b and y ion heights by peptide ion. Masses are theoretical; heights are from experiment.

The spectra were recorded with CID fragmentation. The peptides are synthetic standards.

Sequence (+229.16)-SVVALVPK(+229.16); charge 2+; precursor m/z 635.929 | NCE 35
317.202 0.09 b1
376.276 0.08 y1
416.271 0.16 b2
473.328 1.00 y2
515.339 0.22 b3
572.397 0.17 y3
586.376 0.28 b4
685.481 0.11 y4
699.460 0.43 b5
756.518 0.17 y5
798.529 0.53 b6
855.586 0.13 y6
954.655 0.04 y7

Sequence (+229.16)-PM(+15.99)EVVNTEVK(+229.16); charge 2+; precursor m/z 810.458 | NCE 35
376.276 0.40 y1
475.344 0.40 y2
604.387 0.20 y3
702.369 0.20 b4
801.438 1.00 b5
819.477 0.20 y5
918.546 0.40 y6
1017.614 0.40 y7
1145.571 0.20 b8
1244.639 0.20 b9

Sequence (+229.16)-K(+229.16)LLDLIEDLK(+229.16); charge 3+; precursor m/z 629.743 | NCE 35
294.218 0.03 b1(2+)
350.760 0.05 b2(2+)
376.276 0.07 y1
407.302 0.07 b3(2+)
464.815 1.00 b4(2+)
489.360 0.22 y2
521.357 0.22 b5(2+)
577.899 0.16 b6(2+)
587.428 0.01 b1
604.387 0.11 y3
642.421 0.13 b7(2+)
700.512 0.43 b2
733.429 0.19 y4
756.476 0.05 b9(2+)
846.513 0.07 y5
928.623 0.02 b4
959.597 0.15 y6
1041.707 0.02 b5
1074.624 0.03 y7

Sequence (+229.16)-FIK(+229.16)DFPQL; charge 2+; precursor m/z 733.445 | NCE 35
357.213 0.07 y3
377.239 0.04 b1
481.807 1.00 b4(2+)
488.787 0.13 y6(2+)
490.323 0.03 b2
504.282 0.12 y4
555.342 0.27 b5(2+)
603.868 0.11 b6(2+)
619.309 0.12 y5
667.897 0.45 b7(2+)
847.581 0.02 b3
962.608 0.33 b4
976.567 0.05 y6
1089.651 0.05 y7
1109.676 0.18 b5

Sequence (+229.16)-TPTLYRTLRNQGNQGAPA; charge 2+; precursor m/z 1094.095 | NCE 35
331.218 0.21 b1
529.318 0.11 b3
614.289 0.11 y7
642.402 0.21 b4
666.404 0.08 b9(2+)
691.866 0.05 y13(2+)
723.425 0.16 b10(2+)
742.348 0.05 y8
773.398 0.16 y14(2+)
787.454 0.18 b11(2+)
805.466 0.26 b5
815.965 0.24 b12(2+)
829.940 0.11 y15(2+)
856.391 0.11 y9
872.986 0.55 b13(2+)
880.464 0.08 y16(2+)
928.990 0.89 y17(2+)
937.016 0.39 b14(2+)
961.567 0.37 b6
965.526 0.76 b15(2+)
1001.045 0.58 b16(2+)
1012.492 0.29 y10
1049.571 0.76 b17(2+)
1062.615 1.00 b7
1125.576 0.18 y11
1175.699 0.16 b8
1226.624 0.42 y12
1331.800 0.18 b9
1382.725 0.05 y13
1445.843 0.05 b10
1545.788 0.03 y14
1744.966 0.03 b13
1856.973 0.05 y17

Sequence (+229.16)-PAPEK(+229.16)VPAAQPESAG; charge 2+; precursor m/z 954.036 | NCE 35
398.260 0.09 b2
460.204 0.15 y5
495.313 0.01 b3
588.262 0.02 y6
589.371 0.04 b7(2+)
624.355 0.14 b4
624.889 0.11 b8(2+)
642.361 0.01 y11(2+)
660.408 0.19 b9(2+)
724.437 1.00 b10(2+)
755.409 0.01 y13(2+)
827.389 0.19 y9
837.485 0.37 b12(2+)
881.001 0.30 b13(2+)
916.520 0.31 b14(2+)
926.458 0.03 y10
981.613 0.10 b5
1080.682 0.36 b6
1248.772 0.07 b8
1283.716 0.04 y11
1319.809 0.09 b9
1447.867 0.22 b10
1509.811 0.06 y13

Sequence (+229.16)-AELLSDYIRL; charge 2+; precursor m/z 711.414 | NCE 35
301.207 0.06 b1
430.250 0.17 b2
543.334 0.17 b3
564.350 0.87 y4
645.866 0.45 b9(2+)
656.418 0.21 b4
679.377 0.06 y5
743.450 0.06 b5
766.409 0.09 y6
858.477 1.00 b6
879.493 0.11 y7
992.578 0.15 y8
1021.540 0.17 b7
1121.620 0.09 y9
1134.624 0.09 b8

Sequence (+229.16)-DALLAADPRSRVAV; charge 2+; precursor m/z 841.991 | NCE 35
345.197 0.03 b1
392.743 0.08 y7(2+)
416.234 0.02 b2
529.318 0.05 b3
531.325 0.02 y5
620.348 0.02 b10(2+)
642.402 0.06 b4
669.896 0.11 y13(2+)
698.399 0.02 b11(2+)
713.440 0.07 b5
747.933 0.03 b12(2+)
783.452 0.09 b13(2+)
784.479 1.00 y7
899.504 0.91 y8

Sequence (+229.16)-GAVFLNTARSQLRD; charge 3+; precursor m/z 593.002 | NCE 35
287.192 0.06 b1
358.229 0.11 b2
387.714 0.06 y6(2+)
403.230 0.06 y3
423.233 0.06 y7(2+)
457.297 0.61 b3
473.757 0.11 y8(2+)
530.778 0.11 y9(2+)
531.289 0.17 y4
580.343 0.17 b9(2+)
604.366 1.00 b4
618.321 0.39 y5
623.859 0.11 b10(2+)
660.855 0.06 y11(2+)
687.888 0.83 b11(2+)
717.450 0.94 b5
744.430 0.67 b12(2+)
745.907 0.28 y13(2+)
774.422 0.56 y6
831.493 0.22 b6

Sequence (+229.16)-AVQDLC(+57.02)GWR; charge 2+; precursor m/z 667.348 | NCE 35
301.207 0.12 b1
361.198 0.01 y2
400.276 0.09 b2
418.220 0.03 y3
528.334 0.07 b3
578.250 0.04 y4
643.361 1.00 b4
691.334 0.89 y5
756.445 0.08 b5
806.361 0.06 y6
916.476 0.11 b6
934.420 0.12 y7
973.497 0.13 b7
1033.488 0.15 y8
1159.577 0.06 b8

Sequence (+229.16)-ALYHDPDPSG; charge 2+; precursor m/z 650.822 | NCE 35
260.124 0.55 y3
301.207 0.03 b1
375.151 0.04 y4
414.291 0.07 b2
415.224 0.68 b5(2+)
463.750 0.05 b6(2+)
472.204 0.34 y5
521.264 0.81 b7(2+)
569.790 0.07 b8(2+)
577.355 0.21 b3
587.231 0.17 y6
613.306 0.17 b9(2+)
714.414 0.30 b4
724.290 0.04 y7
829.441 1.00 b5
887.353 0.02 y8
926.493 0.02 b6
1041.520 0.75 b7